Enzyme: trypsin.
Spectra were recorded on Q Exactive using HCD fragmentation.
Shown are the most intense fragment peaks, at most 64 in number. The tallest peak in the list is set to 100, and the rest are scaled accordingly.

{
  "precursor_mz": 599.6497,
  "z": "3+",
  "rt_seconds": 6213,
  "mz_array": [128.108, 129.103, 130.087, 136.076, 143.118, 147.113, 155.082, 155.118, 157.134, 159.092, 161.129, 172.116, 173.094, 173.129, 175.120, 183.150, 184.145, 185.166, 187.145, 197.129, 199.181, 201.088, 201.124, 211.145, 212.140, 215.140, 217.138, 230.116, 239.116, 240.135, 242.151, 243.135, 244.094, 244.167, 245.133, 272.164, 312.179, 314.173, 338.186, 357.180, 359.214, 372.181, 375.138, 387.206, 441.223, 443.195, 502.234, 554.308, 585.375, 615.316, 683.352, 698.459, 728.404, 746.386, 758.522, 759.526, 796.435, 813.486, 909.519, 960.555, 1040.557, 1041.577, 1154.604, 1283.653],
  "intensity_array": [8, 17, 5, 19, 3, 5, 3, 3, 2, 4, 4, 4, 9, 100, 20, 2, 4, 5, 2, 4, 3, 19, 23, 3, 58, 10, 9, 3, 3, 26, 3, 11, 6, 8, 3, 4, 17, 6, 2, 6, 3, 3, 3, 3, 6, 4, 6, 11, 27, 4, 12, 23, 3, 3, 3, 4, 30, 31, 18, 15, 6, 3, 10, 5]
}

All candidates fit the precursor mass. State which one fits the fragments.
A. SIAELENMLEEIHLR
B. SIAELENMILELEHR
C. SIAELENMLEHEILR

Answer: B (SIAELENMILELEHR). Matched fragment ions of the b and y series: 8 for A, 12 for B and 8 for C.

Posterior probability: 0.99
Marked peaks:
* 175.120 = y1
* 312.179 = y2
* 441.223 = y3
* 554.308 = y4
* 683.352 = y5
* 796.435 = y6
* 909.519 = y7
* 1040.557 = y8
* 1154.604 = y9
* 1283.653 = y10
* 201.124 = b2
* 272.164 = b3
* 173.129 = a2
* 244.167 = a3
* 314.173 = internal IAE
* 357.180 = internal LEN
* 372.181 = internal ELE
* 375.138 = internal ENM